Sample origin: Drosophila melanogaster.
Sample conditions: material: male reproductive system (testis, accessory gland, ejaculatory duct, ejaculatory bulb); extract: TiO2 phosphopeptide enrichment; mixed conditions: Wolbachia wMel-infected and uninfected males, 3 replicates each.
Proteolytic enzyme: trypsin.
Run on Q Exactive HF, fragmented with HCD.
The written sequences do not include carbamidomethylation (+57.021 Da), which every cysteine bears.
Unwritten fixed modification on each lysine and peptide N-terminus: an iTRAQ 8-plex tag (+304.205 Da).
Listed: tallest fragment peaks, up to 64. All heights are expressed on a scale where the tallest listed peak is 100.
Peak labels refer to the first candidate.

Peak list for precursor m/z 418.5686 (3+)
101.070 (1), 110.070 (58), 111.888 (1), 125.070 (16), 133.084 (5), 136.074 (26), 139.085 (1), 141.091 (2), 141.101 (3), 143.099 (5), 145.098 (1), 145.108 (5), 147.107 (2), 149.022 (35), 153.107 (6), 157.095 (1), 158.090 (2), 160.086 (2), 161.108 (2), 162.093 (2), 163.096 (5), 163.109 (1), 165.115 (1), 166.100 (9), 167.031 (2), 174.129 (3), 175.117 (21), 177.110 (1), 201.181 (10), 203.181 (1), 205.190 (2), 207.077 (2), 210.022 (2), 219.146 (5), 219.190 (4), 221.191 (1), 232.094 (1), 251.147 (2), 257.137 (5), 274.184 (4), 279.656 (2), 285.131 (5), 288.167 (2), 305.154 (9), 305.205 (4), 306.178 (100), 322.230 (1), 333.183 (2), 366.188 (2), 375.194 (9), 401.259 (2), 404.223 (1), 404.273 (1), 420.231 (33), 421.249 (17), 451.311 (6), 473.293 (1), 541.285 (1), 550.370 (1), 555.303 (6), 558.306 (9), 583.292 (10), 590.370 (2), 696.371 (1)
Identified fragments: 110.070 is imm. H | 136.074 is imm. Y | 158.090 is y(1)-NH3 | 175.117 is y(1) | 274.184 is y(2) | 279.656 is y(4)++ | 305.205 is intact tag | 404.223 is y(3)-NH3 | 420.231 is b(1) | 421.249 is y(3) | 541.285 is y(4)-NH3 | 555.303 is a(2) | 558.306 is y(4) | 583.292 is b(2) | 696.371 is b(3)
Proposed peptides:
  DYLHFVR | 99%
Mods: only the fixed ones
Elemental formula: C52[13C]7H88N15[15N]O14
Calculated mass: 1252.6871 Da
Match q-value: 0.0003